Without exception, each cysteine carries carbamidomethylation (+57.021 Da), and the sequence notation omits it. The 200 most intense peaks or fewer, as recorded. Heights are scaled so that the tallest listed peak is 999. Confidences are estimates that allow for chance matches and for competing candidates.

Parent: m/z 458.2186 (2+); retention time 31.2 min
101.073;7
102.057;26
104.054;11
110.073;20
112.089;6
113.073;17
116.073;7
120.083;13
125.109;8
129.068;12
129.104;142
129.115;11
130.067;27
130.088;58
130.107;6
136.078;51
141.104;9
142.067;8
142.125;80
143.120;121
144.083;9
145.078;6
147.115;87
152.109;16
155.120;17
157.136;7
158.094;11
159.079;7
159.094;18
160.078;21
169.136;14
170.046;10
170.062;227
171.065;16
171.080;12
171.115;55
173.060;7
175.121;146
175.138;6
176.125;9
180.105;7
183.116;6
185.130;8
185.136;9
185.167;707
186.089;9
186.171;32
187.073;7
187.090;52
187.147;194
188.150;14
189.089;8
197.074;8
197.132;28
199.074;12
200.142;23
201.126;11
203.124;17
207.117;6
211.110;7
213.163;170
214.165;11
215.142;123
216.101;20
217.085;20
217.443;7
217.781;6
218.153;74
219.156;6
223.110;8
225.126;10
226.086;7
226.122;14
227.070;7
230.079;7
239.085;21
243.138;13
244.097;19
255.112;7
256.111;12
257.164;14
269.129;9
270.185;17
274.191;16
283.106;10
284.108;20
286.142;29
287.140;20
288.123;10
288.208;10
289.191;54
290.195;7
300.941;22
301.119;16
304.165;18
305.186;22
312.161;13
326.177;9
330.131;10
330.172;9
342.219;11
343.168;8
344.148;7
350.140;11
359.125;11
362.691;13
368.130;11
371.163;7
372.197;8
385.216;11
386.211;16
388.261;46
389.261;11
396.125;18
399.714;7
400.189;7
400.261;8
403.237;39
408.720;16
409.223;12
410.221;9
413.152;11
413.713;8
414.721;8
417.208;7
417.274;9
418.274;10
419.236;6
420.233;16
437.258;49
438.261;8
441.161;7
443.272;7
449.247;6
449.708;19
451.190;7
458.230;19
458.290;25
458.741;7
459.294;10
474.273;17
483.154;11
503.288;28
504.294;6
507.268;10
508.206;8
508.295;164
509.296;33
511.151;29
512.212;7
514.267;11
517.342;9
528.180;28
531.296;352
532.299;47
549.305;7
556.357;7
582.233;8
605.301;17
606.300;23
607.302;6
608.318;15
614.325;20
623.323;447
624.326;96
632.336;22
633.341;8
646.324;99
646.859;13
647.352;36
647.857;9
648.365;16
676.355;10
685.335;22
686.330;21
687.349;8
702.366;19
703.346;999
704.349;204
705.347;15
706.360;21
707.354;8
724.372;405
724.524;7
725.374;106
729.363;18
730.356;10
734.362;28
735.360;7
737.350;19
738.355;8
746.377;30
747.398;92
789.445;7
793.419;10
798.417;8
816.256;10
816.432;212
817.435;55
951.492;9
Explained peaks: 102.057 imm E, 129.104 y1-H2O, 130.088 y1-NH3, 147.115 y1, 159.094 imm W, 200.142 y2-H2O, 201.126 y2-NH3, 218.153 y2, 219.156 y2 13C, 256.111 a2, 284.108 b2, 289.191 y3, 290.195 y3 13C, 388.261 y4, 389.261 y4 13C, 396.125 b3-NH3, 413.152 b3, 449.708 precursor-NH3 2+, 503.288 y5, 504.294 y5 13C, 511.151 b4-NH3, 528.180 b4, 614.325 y6-H2O, 632.336 y6, 633.341 y6 13C
Likeliest peptide: WN[Ammonia-loss]EDVAAK
Chance of being right: 0.40
Neutral mass: 914.423 Da

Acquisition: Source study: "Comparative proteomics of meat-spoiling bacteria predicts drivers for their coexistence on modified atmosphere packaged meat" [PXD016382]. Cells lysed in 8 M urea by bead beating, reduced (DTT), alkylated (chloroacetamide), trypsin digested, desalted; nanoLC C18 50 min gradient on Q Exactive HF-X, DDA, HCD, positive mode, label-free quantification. The protease here was trypsin. Fragmentation by HCD; spectra measured on Q Exactive HF-X.